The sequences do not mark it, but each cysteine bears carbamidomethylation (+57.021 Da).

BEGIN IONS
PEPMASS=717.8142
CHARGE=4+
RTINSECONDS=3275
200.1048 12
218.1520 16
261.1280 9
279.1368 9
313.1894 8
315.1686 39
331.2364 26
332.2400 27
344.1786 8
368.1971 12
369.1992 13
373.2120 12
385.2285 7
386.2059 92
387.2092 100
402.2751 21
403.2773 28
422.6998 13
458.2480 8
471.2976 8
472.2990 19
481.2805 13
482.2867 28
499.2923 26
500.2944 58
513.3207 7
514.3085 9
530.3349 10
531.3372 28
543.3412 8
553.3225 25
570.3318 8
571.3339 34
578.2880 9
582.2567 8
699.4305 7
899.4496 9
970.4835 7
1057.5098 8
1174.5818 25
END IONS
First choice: HGFHVHEFGDNTN[Deamidated]GCTSAGAHFNPEK
Conf.: 70%
Other contenders: HGFHVHEFGDN[Deamidated]TNGCTSAGAHFNPEK [10%]
Ions assigned for the leading candidate: 422.6998: b7(2+); 373.2120: y3; 578.2880: b5; 899.4496: y8; 582.2567: b10(2+); 1057.5098: y10; 970.4835: y9

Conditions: In terms of species, the sample is from Bombyx mori. The sample: material: whole animal; time: egg, freshly laid (white); stage: egg. Proteins were digested with trypsin. Peptides were fragmented with HCD and the spectra were recorded on Orbitrap Exploris 480.